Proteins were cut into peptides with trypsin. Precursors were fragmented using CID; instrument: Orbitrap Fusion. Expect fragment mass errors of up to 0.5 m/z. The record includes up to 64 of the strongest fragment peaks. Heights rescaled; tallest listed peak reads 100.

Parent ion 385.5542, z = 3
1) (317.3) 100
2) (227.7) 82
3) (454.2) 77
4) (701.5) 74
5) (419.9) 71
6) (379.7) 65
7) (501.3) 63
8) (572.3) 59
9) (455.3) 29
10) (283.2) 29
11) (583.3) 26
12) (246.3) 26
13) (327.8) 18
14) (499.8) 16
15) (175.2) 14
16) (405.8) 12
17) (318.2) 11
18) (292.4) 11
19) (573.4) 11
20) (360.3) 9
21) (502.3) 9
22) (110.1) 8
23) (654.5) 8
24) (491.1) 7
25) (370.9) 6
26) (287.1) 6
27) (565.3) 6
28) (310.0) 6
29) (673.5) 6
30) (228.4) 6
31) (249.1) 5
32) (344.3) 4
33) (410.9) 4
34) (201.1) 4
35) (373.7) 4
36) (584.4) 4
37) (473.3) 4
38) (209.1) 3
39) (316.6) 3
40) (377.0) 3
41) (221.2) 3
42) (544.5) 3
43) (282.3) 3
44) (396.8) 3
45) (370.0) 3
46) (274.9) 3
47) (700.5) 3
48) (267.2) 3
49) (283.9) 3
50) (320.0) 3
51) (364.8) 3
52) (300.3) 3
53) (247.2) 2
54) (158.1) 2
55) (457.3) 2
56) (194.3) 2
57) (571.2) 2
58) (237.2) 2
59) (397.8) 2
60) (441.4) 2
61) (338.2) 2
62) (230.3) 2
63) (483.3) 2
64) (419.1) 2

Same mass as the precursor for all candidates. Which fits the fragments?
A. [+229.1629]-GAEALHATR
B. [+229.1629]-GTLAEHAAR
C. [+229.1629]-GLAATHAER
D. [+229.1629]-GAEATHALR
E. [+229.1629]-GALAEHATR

The answer is B.

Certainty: 99%
Peak assignments: 175.2 y1, 246.3 y2, 317.3 y3, 454.2 y4, 227.7 y4(2+), 583.3 y5, 292.4 y5(2+), 654.5 y6, 327.8 y6(2+), 501.3 b3, 572.3 b4, 701.5 b5, 419.9 b6(2+), 283.2 y5-18(2+), 360.3 a2, 379.7 parent-18(3+), 110.1 imm. H, 502.3 b3 iso1, 573.4 b4 iso1, 584.4 y5 iso1